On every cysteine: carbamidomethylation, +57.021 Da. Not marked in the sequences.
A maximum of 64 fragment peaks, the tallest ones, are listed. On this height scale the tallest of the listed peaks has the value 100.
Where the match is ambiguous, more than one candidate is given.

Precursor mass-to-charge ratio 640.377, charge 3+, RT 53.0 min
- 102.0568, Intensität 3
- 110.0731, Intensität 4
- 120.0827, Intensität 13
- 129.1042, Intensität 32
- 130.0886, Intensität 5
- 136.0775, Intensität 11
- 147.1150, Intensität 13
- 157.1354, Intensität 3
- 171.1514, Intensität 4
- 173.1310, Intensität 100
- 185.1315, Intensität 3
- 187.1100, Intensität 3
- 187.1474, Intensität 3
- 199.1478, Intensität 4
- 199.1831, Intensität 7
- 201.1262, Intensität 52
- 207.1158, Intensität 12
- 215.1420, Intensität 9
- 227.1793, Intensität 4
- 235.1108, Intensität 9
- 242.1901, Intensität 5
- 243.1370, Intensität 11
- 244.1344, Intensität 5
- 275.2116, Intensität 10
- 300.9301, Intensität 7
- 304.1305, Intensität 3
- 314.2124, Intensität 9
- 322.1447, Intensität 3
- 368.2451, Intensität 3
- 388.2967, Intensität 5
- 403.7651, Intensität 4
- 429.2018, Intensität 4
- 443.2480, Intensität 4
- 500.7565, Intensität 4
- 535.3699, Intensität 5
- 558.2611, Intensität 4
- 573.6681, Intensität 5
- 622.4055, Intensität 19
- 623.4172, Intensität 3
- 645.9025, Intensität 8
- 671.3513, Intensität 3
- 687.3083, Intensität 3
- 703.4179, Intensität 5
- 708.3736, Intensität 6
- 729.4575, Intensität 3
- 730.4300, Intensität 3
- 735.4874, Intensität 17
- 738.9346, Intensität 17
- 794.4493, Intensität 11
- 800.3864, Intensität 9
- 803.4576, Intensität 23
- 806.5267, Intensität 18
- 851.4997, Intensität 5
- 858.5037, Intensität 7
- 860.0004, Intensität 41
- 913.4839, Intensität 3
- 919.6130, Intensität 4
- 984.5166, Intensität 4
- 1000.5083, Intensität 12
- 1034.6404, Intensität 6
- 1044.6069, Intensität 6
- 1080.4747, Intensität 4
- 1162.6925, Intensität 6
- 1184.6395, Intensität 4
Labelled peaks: a2 = 173.13, b2 = 201.13, y15^2 = 860.00, y1-H2O = 129.10, y14^2 = 803.46, y5 = 622.41, y7 = 806.53, y6 = 735.49, y13^2 = 738.93, y1 = 147.12, F immonium = 120.08, b9 = 1000.51, internal SF-CO = 207.12, internal LE = 243.14, y14-H2O^2 = 794.45, y2 = 275.21, b3 = 314.21, internal LE-CO = 215.14, internal SF = 235.11, y11^2 = 645.90, internal LL-CO = 199.18, y9 = 1034.64, y10 = 1162.69, internal LK = 242.19, y12^2 = 703.42, y4 = 535.37, internal DK = 244.13, y1-NH3 = 130.09, y3 = 388.30, y15^3 = 573.67, y8 = 919.61, y7^2 = 403.77, internal LL = 227.18, b9^2 = 500.76, internal LEAD = 429.20, b11 = 1184.64, y6^2 = 368.25, internal LA-CO = 157.14, internal LA = 185.13, E immonium = 102.06
Match: SLLEADKQDLALSFLKK
Posterior probability: 0.99
Modifications: none
Formula: C87H147N21O27
Calculated monoisotopic mass: 1918.0775 Da
Matched intensity: 83%
Cleavages seen: 15 of 16
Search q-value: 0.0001
Protein: Phosphoglycerate kinase (pgk, A0A1D2KJJ8)
Protein positions: 236-252
Organism: Brochothrix thermosphacta
Precursor neutral mass: 1918.109 Da

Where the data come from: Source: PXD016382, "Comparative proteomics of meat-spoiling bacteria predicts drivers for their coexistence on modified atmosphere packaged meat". Sample details: material: bacterial cells; medium: meat simulation medium; time: exponential growth phase. The sample was digested using trypsin. Fragmentation: HCD; instrument: Q Exactive HF-X.